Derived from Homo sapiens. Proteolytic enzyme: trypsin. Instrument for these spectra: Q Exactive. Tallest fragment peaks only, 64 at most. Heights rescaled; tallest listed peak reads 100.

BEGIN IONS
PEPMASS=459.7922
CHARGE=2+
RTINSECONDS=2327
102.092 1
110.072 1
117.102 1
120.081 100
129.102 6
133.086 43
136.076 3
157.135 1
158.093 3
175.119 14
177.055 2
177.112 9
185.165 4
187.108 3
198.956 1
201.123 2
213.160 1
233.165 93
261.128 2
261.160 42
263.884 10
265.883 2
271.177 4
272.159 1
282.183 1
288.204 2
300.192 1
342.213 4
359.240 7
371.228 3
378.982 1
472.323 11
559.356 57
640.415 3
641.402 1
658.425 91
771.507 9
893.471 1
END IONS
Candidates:
1. FLVSLALR - firm, 99%
Mods: none; Calculated monoisotopic mass: 917.5698 Da; Mass error: +0.0 ppm; Matched intensity: 83%; Protein's organism: Homo sapiens; Residues the ladder does not order: none
Peak assignments: 175.119 y1+, 288.204 y2+, 359.240 y3+, 472.323 y4+, 559.356 y5+, 658.425 y6+, 771.507 y7+, 261.160 b2+, 158.093 y1-NH3+, 271.177 y2-NH3+, 640.415 y6-H2O+, 641.402 y6-NH3+, 233.165 a2+, 185.165 LV-CO internal, 187.108 VS internal, 201.123 SL internal, 213.160 LV internal, 272.159 SLA internal, 282.183 LVS-H2O internal, 300.192 LVS internal, 371.228 VSLA internal, 120.081 Imm-F